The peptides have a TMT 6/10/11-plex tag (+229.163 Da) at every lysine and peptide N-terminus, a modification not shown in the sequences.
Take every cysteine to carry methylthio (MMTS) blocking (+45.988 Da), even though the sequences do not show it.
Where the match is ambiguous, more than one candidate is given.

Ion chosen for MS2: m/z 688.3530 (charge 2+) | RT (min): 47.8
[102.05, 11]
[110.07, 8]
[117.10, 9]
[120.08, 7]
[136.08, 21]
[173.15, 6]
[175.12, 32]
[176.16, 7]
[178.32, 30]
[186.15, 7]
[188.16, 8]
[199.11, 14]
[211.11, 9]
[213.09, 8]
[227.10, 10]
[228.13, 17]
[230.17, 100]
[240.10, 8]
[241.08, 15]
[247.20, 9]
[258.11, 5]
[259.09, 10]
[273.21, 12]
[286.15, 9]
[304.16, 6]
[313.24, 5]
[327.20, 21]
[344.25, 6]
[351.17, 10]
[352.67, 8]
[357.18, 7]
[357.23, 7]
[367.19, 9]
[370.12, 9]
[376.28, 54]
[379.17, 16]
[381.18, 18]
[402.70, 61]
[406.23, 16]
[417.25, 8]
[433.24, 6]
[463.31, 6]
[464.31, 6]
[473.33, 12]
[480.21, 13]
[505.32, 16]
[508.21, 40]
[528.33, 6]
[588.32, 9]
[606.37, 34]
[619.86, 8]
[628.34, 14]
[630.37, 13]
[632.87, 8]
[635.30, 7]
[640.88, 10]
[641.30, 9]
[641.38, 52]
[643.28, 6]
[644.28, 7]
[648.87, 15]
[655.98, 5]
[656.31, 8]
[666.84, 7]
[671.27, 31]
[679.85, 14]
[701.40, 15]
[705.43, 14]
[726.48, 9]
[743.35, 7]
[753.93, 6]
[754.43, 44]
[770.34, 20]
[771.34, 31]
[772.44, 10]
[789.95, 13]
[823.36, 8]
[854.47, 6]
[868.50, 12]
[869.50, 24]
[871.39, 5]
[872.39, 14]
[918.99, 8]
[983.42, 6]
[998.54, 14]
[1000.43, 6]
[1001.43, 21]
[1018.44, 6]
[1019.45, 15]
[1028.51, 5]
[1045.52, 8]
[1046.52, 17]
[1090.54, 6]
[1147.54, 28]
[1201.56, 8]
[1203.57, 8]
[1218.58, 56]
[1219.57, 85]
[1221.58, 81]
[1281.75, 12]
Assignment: CQ(+0.98)YVTEK, 0.99
Chemical formula: C54[13C]8H100N10[15N]2O18S2
Calculated mass: 1374.6929 Da
Error: -1.1 ppm
Share of listed intensity explained: 25%
Identified fragments:
102.05 → Imm-E
136.08 → Imm-Y
230.17 → intact tag
351.17 → a1
376.28 → y1
379.17 → b1
480.21 → a2
505.32 → y2
508.21 → b2
606.37 → y3
643.28 → a3
671.27 → b3
705.43 → y4
770.34 → b4
868.50 → y5
871.39 → b5
1000.43 → b6

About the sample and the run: Organism(s): Mus musculus. Proteins were subjected to digestion with trypsin. The instrument in this experiment was Orbitrap Fusion Lumos.